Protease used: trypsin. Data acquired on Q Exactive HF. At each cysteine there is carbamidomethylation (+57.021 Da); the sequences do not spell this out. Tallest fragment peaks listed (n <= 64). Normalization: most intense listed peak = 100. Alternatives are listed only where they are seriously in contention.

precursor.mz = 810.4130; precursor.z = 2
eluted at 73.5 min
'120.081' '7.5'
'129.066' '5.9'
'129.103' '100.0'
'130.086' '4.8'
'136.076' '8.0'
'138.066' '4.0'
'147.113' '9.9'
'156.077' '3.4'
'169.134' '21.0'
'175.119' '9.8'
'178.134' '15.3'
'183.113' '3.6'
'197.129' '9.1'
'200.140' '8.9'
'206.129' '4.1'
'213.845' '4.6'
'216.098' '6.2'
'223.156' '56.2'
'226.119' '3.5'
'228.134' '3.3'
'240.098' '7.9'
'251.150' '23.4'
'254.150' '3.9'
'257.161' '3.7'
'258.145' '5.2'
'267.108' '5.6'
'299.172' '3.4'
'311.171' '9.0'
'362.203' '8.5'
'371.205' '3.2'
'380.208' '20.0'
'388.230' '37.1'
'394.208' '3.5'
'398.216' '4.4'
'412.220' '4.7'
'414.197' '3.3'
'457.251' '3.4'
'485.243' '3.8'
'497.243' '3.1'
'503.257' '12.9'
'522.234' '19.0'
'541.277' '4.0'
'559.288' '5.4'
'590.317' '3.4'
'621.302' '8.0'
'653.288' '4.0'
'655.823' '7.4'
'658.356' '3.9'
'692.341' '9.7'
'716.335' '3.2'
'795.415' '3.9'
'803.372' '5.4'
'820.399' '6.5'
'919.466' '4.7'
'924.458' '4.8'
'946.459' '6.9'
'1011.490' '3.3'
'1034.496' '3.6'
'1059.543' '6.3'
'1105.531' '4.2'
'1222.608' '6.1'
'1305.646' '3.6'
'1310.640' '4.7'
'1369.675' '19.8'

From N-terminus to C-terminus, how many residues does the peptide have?
Peptide length = 13 residues.

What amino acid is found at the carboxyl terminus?
The residue is arginine (R).

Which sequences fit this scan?
1. HIFYLSNIEN[Deamidated]NVR 99%

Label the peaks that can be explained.
Imm-F 120.081, Imm-Y 136.076, y1 175.119, a2 223.156, b2 251.150, y2-NH3 257.161, y3-NH3 371.205, b3-H2O 380.208, y3 388.230, b3 398.216, y4 503.257, b9^2+ 559.288, y8 946.459, y9 1059.543, y10 1222.608, y11 1369.675

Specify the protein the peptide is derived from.
Hydroxymethylglutaryl-CoA synthase (BN1321_420049, A0A0U1MVF3), residues 370 to 382 (shared; other genes: 1).